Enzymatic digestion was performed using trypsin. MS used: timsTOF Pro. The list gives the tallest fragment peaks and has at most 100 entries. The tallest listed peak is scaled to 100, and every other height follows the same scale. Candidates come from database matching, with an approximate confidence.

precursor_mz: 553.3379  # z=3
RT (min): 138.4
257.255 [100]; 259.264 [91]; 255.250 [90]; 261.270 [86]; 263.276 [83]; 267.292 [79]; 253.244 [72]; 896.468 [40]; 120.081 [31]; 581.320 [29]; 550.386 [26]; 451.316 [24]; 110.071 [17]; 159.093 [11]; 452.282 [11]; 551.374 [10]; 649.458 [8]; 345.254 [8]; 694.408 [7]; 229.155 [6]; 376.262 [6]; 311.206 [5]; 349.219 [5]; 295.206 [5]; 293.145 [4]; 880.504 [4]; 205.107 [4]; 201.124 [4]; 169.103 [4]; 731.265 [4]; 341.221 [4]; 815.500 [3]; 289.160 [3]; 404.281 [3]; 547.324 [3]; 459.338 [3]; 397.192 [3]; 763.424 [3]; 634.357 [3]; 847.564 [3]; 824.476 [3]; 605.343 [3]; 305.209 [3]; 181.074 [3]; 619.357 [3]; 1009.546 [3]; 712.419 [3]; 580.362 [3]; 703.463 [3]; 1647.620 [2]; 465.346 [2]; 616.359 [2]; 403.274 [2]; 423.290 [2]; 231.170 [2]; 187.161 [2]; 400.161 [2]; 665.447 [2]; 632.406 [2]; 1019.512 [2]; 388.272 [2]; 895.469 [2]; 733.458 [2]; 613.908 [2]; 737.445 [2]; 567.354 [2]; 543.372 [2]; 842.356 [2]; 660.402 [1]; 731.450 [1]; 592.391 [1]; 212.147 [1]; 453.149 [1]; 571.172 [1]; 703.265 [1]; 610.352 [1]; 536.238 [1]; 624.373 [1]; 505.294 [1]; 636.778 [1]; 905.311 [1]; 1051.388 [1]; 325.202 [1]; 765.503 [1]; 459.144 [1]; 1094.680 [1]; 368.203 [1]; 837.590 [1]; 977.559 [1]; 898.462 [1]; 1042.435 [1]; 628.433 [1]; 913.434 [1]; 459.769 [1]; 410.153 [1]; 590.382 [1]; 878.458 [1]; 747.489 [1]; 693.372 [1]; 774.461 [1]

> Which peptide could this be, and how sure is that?
[+304.2071]-FEISDIVVK[+304.2071]
Confidence: firm, 99%

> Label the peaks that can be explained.
ion	m/z
y_1 +K[+304.2071]	451.32
y_2 +V	550.39
y_3 +V	649.46
b_1 +[+304.2071]-F	452.28
b_2 +E	581.32
b_3 +I	694.41
b_5 +SD	896.47
b_6 +I	1009.55
b_4-18	763.42
b_5-18	878.46
Imm-F	120.08